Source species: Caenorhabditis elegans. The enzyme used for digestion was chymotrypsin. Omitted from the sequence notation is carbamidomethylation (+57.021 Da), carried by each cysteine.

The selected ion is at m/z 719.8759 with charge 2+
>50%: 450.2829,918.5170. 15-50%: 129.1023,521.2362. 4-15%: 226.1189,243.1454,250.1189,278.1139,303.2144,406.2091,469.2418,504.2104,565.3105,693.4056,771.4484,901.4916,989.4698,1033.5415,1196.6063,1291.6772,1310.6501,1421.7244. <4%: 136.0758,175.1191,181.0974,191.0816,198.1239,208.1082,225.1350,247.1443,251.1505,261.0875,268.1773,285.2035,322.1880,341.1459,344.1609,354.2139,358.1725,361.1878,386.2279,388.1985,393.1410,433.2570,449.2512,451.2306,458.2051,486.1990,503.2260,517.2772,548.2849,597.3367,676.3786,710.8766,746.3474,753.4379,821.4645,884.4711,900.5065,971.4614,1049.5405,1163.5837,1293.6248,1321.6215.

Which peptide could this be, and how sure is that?
KNYDPQKDKRF (prob. 99%)

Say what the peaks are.
918.5170 (y7) | 450.2829 (y3) | 521.2362 (b4) | 226.1189 (b2-NH3) | 1310.6501 (y10) | 1196.6063 (y9) | 901.4916 (y7-NH3) | 1033.5415 (y8) | 469.2418 (internal-DPQK) | 504.2104 (b4-NH3) | 989.4698 (b8) | 565.3105 (y4) | 278.1139 (internal-NY) | 243.1454 (b2) | 693.4056 (y5) | 250.1189 (internal-NY-CO) | 406.2091 (b3) | 322.1880 (y2) | 354.2139 (internal-PQK) | 393.1410 (internal-NYD) | 753.4379 (internal-PQKDKR) | 388.1985 (b3-H2O) | 285.2035 (internal-KR) | 971.4614 (b8-H2O) | 821.4645 (y6) | 433.2570 (y3-NH3) | 1293.6248 (y10-NH3) | 136.0758 (immonium Y) | 503.2260 (b4-H2O) | 597.3367 (internal-PQKDK) | 900.5065 (y7-H2O) | 676.3786 (y5-NH3) | 548.2849 (y4-NH3) | 746.3474 (b6) | 225.1350 (b2-H2O) | 341.1459 (internal-DPQ) | 517.2772 (y8++) | 710.8766 (prec-H2O++)

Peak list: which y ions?
y2, y3, y4, y5, y6, y7, y8, y9 and y10.